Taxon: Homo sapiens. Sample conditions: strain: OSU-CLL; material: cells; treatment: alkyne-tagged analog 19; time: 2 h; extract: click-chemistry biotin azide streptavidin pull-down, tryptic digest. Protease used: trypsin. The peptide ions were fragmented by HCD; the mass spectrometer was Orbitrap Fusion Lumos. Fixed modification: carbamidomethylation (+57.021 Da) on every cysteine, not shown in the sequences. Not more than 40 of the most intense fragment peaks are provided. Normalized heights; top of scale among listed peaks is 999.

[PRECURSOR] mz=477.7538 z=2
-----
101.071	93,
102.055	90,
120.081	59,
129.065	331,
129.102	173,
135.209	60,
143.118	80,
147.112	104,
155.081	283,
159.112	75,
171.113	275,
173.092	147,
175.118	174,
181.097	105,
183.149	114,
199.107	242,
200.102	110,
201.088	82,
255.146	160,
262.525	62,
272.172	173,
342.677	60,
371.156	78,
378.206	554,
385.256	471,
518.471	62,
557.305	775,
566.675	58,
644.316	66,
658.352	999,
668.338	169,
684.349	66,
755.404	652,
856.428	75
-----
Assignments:
ion	m/z
a2	101.071
b2	129.065
int(PT-CO)	171.113
y1	175.118
int(PT-H2O)	181.097
int(PT)	199.107
b3	200.102
y2-NH3	255.146
y2	272.172
int(PTGD)	371.156
y7 2+	378.206
y3	385.256
y5	557.305
y6	658.352
y7	755.404
ID: AGAPTGDLPR [confident]
PTMs: none
Error: +0.0 ppm
Bond coverage: 7 of 9
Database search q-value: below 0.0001
Measured neutral mass: 953.493 Da
Residues the ladder does not order: A1-G2, G6-D7